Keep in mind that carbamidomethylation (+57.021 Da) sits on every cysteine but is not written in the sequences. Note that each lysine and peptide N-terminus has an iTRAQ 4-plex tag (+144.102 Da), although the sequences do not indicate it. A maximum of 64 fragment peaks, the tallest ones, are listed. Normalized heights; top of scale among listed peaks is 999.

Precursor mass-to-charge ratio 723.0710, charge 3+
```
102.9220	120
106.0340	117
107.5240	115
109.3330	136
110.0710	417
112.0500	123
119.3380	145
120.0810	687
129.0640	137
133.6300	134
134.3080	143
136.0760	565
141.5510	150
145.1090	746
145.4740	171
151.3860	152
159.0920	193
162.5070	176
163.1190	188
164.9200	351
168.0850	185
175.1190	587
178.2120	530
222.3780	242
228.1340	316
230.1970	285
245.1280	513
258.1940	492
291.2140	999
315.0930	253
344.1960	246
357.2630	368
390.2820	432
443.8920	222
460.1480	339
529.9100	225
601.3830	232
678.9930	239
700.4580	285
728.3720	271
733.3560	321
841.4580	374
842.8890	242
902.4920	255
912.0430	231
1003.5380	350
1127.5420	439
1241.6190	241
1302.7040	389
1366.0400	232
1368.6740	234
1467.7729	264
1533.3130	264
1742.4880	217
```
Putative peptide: LVPFVVQLSGHLAQETER [90%]
Elemental formula: C95[13C]3H159N26[15N]O28; Precursor error: -0.3 ppm; Intensity explained: 34%; Backbone bonds with an ion: 8 of 17; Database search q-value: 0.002; Source protein: Apolipoprotein A-IV (Apoa4, P06728); Position in protein: 80-97; Order taken from the database: P3-F4, Q7-L8, S9-L12, A13-E17
Peak assignments: 175.1190 y(1); 733.3560 y(6); 1127.5420 y(10); 1368.6740 y(12); 1467.7729 y(13); 258.1940 b(1); 357.2630 b(2); 601.3830 b(4); 700.4580 b(5); 230.1970 a(1); 344.1960 internal VPF; 110.0710 imm(H); 120.0810 imm(F); 145.1090 intact tag

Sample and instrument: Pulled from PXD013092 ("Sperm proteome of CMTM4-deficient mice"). The origin of the sample is Mus musculus. Conditions of this sample: material: sperm; itraq mix: Cmtm4 knockout and wild type. Protein cleavage by trypsin. Source instrument: Q Exactive.